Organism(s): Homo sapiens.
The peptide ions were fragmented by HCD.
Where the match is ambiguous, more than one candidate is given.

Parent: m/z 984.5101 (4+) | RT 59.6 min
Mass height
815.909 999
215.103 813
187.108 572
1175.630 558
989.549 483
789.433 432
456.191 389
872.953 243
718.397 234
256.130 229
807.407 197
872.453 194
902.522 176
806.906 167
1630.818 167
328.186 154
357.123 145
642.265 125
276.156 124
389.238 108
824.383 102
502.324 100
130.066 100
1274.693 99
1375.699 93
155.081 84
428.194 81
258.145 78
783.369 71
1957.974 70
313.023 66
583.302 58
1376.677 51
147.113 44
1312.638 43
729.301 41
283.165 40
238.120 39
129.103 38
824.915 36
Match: [Acetyl]-LEQTNYRLKLC[Carbamidomethyl]VSDRDVLPGTC[Carbamidomethyl]VWSIASELIEK (prob. 90%)
Modified residues: acetylation on the N-terminus, carbamidomethylation on C11 and carbamidomethylation on C22
Chemical formula: C172H280N46O55S2
Error: +3.7 ppm
Explained intensity: 72%
Backbone bonds with an ion: 10 of 32
Species: Homo sapiens
Neutral mass: 3934.011 Da
Ions assigned: 129.103 y_1-H2O, 130.066 y_2-NH3++, 147.113 y_1, 155.081 PG internal, 187.108 VS internal, 215.103 DV internal, 238.120 PGT-H2O internal, 256.130 PGT internal, 258.145 y_2-H2O, 276.156 y_2, 328.186 DVL internal, 389.238 y_3, 502.324 y_4, 718.397 y_6, 789.433 y_7, 815.909 b_13-NH3++, 902.522 y_8, 989.549 y_9, 1175.630 y_10, 1274.693 y_11, 1630.818 b_13-NH3